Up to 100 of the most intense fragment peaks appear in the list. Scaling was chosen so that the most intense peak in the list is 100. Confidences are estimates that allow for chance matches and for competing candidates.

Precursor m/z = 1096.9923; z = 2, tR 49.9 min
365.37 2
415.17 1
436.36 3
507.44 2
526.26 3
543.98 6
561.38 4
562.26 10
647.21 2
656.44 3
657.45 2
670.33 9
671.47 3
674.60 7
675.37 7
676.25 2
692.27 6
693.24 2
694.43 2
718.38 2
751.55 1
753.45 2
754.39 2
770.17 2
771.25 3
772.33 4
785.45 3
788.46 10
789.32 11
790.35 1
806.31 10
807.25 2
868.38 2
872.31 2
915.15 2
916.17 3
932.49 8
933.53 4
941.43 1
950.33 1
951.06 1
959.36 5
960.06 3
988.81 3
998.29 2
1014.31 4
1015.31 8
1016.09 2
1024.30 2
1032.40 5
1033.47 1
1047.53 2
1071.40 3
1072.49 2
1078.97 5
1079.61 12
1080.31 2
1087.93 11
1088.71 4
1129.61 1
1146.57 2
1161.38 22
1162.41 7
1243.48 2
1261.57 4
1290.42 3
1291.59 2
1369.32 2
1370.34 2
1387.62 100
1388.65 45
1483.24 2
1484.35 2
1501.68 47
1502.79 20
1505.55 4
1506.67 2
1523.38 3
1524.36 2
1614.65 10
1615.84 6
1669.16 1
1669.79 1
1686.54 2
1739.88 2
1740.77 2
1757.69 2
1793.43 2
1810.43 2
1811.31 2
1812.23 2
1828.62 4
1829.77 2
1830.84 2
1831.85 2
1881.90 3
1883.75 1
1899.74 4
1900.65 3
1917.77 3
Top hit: QFSSEINPEGGDFDYAAAFK (confidence 0.99)
PTMs: none
Calculated mass: 2191.9698 Da
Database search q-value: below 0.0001
Order taken from the database: Q1-F2, S3-E5, P8-E9, Y15-A16, F19-K20
Identified fragments: {"562.26": "b5-NH3", "670.33": "y6", "671.47": "y6 isotope", "692.27": "b6", "693.24": "b6 isotope", "694.43": "y13^2", "785.45": "y7", "788.46": "b7-H2O", "789.32": "b7-NH3", "790.35": "b7-NH3 isotope", "806.31": "b7", "807.25": "b7 isotope", "932.49": "y8", "933.53": "y8 isotope", "959.36": "y18^2", "1014.31": "b9-H2O", "1015.31": "b9-NH3", "1032.40": "b9", "1033.47": "b9 isotope", "1047.53": "y9", "1071.40": "b10-H2O", "1087.93": "p-H2O^2", "1161.38": "y11", "1162.41": "y11 isotope", "1243.48": "b12-H2O", "1261.57": "b12", "1387.62": "y13", "1388.65": "y13 isotope", "1501.68": "y14", "1502.79": "y14 isotope", "1505.55": "b14-H2O", "1614.65": "y15", "1615.84": "y15 isotope", "1740.77": "b16-NH3", "1757.69": "b16", "1828.62": "b17", "1829.77": "b17 isotope", "1899.74": "b18", "1900.65": "b18 isotope", "1917.77": "y18"}

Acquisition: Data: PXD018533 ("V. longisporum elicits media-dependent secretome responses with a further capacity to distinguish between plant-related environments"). The sample analysed here came from Verticillium longisporum. Proteolytic enzyme: trypsin. Instrument: LTQ Orbitrap Velos (fragmentation by CID). The fragment scans are low resolution (about ±0.5 m/z).